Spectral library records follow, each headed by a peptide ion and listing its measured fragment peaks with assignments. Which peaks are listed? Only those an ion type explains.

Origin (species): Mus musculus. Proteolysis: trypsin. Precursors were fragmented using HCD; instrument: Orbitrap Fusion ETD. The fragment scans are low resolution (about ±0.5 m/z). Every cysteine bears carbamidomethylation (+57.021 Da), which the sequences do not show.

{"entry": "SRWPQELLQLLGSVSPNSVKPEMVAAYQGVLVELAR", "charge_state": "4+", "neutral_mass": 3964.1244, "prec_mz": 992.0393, "mz": [136.08, 227.18, 359.26, 488.42, 569.94, 587.45, 588.39, 626.59, 683.10, 700.54, 701.52, 711.61, 784.51, 799.52, 856.59, 857.60, 897.46, 984.61, 1010.55, 1136.37, 1138.67, 1139.52, 1147.80, 1179.86, 1218.74, 1229.41, 1251.89, 1252.79, 1273.09, 1301.52, 1358.03, 1409.97], "intensity": [271, 120, 150, 317, 558, 433, 140, 806, 287, 529, 188, 178, 129, 195, 999, 546, 154, 351, 186, 410, 311, 120, 320, 675, 139, 179, 205, 124, 184, 547, 161, 174], "assignment": ["imm Y", "b2-NH3", "y3", "y4", "b9(2+)", "y5", "y5 M+1", "b10(2+)", "b11(2+)", "y6", "y6 M+1", "b12(2+)", "b6", "y7", "y8", "y8 M+1", "b7", "y9", "b8", "y21(2+)", "b9", "b9 M+1", "y10", "y22(2+)", "y11", "y23(2+)", "b10", "b10 M+1", "y24(2+)", "y25(2+)", "y26(2+)", "b26(2+)"]}
Confidence: 99%